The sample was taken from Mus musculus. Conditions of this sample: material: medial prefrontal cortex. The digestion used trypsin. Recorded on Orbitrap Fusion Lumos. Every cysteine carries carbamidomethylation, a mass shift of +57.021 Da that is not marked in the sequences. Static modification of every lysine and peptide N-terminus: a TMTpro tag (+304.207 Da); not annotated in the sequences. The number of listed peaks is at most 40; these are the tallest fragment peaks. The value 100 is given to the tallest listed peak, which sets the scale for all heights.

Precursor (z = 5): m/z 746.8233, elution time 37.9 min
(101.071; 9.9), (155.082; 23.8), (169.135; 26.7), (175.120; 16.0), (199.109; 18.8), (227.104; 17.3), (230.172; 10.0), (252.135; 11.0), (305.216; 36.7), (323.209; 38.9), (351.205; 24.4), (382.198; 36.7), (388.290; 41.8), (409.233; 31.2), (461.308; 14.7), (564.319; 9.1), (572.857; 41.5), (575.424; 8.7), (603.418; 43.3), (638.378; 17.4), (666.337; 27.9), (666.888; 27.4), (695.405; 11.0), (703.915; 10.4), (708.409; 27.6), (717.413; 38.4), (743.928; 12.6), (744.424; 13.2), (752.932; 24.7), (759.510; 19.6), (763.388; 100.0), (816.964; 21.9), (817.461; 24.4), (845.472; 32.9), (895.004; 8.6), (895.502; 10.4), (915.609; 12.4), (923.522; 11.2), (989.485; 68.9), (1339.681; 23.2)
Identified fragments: 175.12 y1+ +R, 409.23 y3+ +PH, 666.34 y6+ +GAE, 763.39 y7+ +P, 382.20 y7++, 989.49 y9+ +PE, 1339.68 y13+, 572.86 b7++, 638.38 b8++ +M, 666.89 b9++ +G, 717.41 b10++ +T, 752.93 b11++ +A, 816.96 b12++ +Q, 845.47 b13++ +G, 895.00 b14++ +V, 923.52 b15++ +G, 708.41 b10-H2O++, 743.93 b11-H2O++, 744.42 b11-NH3++, 155.08 internal PG, 199.11 internal PE-CO, 227.10 internal PE, 252.14 internal PGP, 351.21 internal PGPV, 603.42 internal GLK, 101.07 Q immonium, 305.22 whole tag, 817.46 b12++ isotope, 895.50 b14++ isotope
Suggested sequence: RDILITQMGTAQGVGLKPGPVPEPGAEPHR - confident, 99%
Formula: C152[13C]14H275N43[15N]4O47S
Theoretical neutral mass: 3729.0645 Da
Matched intensity: 80%
Bonds covered: 15 of 29
Source protein: Protein bassoon (Bsn, O88737)
Position in protein: 1819-1848
Organism: Mus musculus
Stretches of unproven order: R1-Q7, L16-K17, P18-V21, P22-E23, G25-E27, P28-H29